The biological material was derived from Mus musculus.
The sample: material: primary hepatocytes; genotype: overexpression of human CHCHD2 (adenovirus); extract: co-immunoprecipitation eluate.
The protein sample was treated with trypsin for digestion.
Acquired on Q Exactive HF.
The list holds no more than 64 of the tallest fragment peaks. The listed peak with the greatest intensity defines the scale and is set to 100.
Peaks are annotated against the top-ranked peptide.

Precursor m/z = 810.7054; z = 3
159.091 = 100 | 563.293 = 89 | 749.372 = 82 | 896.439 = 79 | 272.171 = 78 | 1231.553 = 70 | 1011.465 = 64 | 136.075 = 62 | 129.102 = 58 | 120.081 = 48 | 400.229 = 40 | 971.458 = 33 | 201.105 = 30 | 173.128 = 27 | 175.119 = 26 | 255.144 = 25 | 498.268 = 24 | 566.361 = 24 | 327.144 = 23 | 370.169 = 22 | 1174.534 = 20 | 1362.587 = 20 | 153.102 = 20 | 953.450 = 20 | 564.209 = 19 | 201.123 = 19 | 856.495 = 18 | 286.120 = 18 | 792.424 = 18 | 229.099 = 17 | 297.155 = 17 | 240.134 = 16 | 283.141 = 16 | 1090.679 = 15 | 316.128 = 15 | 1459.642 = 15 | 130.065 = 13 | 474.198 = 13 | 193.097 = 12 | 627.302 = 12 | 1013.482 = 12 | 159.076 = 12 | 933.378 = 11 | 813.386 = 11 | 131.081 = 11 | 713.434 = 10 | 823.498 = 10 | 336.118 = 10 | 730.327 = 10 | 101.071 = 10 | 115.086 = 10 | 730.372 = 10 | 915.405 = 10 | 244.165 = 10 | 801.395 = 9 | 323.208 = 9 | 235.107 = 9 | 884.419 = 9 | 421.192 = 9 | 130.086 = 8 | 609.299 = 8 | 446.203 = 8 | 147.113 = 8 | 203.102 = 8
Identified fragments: 175.119 y1, 272.171 y2, 400.229 y3, 563.293 y4, 749.372 y5, 896.439 y6, 1011.465 y7, 1174.534 y8, 1231.553 y9, 1362.587 y10, 1459.642 y11, 730.327 y11++, 159.076 b2, 474.198 b4, 813.386 b8, 884.419 b9, 971.458 b10, 255.144 y2-NH3, 327.144 b3-H2O, 370.169 b7-NH3++, 953.450 b10-H2O, 131.081 a2, 446.203 a4, 201.105 int PM-CO, 229.099 int PM, 283.141 int PGGA, 286.120 int PMG, 316.128 int WE, 336.118 int GYD, 564.209 int PMGYD, 101.071 imm Q, 120.081 imm F, 136.075 imm Y, 159.091 imm W
Interpretation: GTWEKPGGASPMGYDFWYQPR - near certain, 99%
Chemical formula: C113H152N28O31S | Error: +1.8 ppm | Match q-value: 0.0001 | Protein match: Selenium-binding protein 2 (Selenbp2, Q63836) | Protein positions: 175-195 | Taxon: Mus musculus | Observed mass: 2429.094 Da | Order taken from the database: G1-T2, W3-E4, K5-G8